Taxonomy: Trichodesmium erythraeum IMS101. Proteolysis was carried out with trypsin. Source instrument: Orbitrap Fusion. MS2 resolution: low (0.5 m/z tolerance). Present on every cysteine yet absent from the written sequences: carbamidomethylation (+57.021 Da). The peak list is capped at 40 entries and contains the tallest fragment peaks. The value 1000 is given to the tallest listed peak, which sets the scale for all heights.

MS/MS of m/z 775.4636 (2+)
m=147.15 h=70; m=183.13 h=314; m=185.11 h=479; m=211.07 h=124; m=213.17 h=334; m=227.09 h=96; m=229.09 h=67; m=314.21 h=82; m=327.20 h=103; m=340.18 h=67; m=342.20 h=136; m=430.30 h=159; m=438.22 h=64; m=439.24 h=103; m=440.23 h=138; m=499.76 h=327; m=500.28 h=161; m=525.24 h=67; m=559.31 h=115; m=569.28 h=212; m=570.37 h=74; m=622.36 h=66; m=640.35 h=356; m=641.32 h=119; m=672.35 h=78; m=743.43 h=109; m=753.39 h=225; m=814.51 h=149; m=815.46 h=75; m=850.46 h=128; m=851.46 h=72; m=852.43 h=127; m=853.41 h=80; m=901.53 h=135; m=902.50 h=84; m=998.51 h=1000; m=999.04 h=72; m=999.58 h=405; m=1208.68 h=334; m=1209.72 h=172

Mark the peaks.
ion	m/z
y1+ +K	147.15
y4+ +AIV	430.30
y5+ +E	559.31
y6+ +L	672.35
y7+ +A	743.43
y8+ +A	814.51
y9+ +S	901.53
y10+ +P	998.51
y10++	499.76
y12+ +PI	1208.68
b2+ +IV	213.17
b3+ +E	342.20
b4+ +P	439.24
y2-NH3+	229.09
a2+	185.11
a3+	314.21
a9+	850.46
y8+ isotope	815.46
y9+ isotope	902.50
y12+ isotope	1209.72

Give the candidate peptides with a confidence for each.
{"IVEPIPSAALEAIVK": "99%"}

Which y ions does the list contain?
y1, y4, y5, y6, y7, y8, y9, y10 and y12.